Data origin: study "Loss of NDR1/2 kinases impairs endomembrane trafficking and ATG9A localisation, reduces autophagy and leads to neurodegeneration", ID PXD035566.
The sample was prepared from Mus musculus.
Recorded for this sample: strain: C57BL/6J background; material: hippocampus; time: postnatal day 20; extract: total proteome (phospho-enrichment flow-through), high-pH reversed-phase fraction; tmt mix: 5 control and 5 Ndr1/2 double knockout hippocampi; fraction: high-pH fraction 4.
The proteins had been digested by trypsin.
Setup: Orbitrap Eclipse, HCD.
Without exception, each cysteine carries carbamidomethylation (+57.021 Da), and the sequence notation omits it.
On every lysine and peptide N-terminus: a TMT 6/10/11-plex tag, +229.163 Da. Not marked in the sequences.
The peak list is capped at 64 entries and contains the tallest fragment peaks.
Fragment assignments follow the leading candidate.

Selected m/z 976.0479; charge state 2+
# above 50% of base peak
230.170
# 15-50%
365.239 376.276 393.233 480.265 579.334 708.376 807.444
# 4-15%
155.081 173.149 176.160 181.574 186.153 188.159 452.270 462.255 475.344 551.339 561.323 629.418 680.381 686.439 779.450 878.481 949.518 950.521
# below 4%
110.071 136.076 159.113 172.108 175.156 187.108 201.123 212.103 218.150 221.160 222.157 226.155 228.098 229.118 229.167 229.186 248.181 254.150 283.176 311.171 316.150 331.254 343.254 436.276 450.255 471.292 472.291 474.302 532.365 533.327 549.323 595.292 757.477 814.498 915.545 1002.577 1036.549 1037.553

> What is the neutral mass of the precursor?
The m/z less the proton mass (1.00728), all multiplied by 2, is 1950.081 Da.

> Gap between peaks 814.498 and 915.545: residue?
The residue mass of threonine (T) is 101.048, which matches the gap of 101.047.

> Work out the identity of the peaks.
y1: 376.276
y2: 475.344
y3: 532.365
y4: 629.418
y5: 686.439
y6: 757.477
y7: 814.498
y8: 915.545
y9: 1002.577
b1: 393.233
b2: 480.265
b3: 579.334
b4: 708.376
b5: 807.444
b6: 878.481
b7: 949.518
b8: 1036.549
b2-H2O: 462.255
b3-H2O: 561.323
a1: 365.239
a2: 452.270
a3: 551.339
a4: 680.381
a5: 779.450
int. GP: 155.081
int. SV-CO: 159.113
int. SV: 187.108
int. VE-CO: 201.123
int. GPG: 212.103
int. VE: 229.118
int. PGV: 254.150
int. GPGV: 311.171
int. SVE: 316.150
Imm-Y: 136.076
whole tag: 230.170
b7 iso1: 950.521

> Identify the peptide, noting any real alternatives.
{"YSVEVAASTGAGPGVK": "99%"}

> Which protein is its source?
Roundabout homolog 1 (Robo1, O89026), residues 809 to 824.